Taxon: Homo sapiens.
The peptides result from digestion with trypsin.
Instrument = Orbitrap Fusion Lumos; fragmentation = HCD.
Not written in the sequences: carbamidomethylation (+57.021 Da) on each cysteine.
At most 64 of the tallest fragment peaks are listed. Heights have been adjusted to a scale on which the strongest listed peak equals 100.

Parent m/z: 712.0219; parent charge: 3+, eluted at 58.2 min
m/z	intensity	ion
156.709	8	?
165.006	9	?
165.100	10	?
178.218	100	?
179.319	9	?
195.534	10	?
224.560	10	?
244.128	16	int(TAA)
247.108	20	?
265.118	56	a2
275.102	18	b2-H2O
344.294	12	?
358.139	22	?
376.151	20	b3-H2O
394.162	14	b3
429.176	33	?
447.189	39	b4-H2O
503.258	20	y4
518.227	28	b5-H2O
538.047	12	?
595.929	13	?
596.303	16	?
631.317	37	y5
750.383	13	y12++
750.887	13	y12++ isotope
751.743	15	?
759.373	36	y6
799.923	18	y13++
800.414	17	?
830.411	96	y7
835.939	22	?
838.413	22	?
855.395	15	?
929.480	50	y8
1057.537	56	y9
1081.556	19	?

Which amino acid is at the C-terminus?
Arginine, symbol R.

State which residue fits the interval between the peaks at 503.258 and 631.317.
The observed gap, 128.059, agrees with the residue mass of glutamine (Q), 128.059.

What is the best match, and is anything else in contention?
EYTAAVEAK(+114.04)QVAQQEAQR
Probability correct: 0.99